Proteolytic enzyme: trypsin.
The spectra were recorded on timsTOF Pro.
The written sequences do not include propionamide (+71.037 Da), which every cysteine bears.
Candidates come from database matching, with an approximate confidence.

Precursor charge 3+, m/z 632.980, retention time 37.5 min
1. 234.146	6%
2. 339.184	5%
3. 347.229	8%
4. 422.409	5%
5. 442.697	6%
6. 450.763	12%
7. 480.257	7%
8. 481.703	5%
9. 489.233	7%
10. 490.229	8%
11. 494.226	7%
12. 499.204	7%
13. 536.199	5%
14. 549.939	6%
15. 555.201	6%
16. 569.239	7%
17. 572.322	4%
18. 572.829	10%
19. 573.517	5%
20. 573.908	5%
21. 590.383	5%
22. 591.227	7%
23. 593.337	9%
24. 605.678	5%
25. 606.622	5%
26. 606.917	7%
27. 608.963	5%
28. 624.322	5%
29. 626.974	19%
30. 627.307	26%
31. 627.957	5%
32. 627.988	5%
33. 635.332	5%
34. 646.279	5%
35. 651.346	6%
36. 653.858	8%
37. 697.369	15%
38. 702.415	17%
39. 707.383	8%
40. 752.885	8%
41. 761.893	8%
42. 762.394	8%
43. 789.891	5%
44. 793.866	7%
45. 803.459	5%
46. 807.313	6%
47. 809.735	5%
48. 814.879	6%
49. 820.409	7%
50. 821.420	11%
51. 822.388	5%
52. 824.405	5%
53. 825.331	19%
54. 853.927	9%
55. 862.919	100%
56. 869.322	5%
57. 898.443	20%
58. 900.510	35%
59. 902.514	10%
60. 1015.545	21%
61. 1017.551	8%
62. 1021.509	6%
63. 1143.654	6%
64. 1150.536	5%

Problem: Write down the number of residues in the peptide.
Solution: 17 residues.

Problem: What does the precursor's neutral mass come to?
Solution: Multiplying (m/z − 1.00728) by 3 gives a neutral mass of 1895.918 Da.

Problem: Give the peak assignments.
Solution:
234.146	y2 +SK
347.229	y3 +L
702.415	y6 +NIQ
803.459	y7 +T
900.510	y8 +P
450.763	y8 2+
1015.545	y9 +D
1143.654	y10 +K
572.322	y10 2+
653.858	y11 2+ +Y
697.369	y12 2+ +S
761.893	y13 2+ +E
862.919	y15 2+ +SD
898.443	y16 2+ +A
591.227	b6
499.204	b9 2+ +YKD
752.885	y13-H2O 2+
853.927	y15-H2O 2+
646.279	b12-H2O 2+
626.974	prec-H2O 3+
627.307	prec-NH3 3+
494.226	int SYKD
762.394	y13 2+ isotope

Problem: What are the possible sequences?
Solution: TASDESYKDPTNIQLSK
Probability correct: 99%

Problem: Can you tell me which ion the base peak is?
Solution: m/z: 862.919 | Ion: y15 2+ | Description: the last 15 residues (SDESYKDPTNIQLSK), charge 2+

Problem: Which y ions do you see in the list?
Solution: y2, y3, y6, y7, y8, y9, y10, y11, y12, y13, y15 and y16.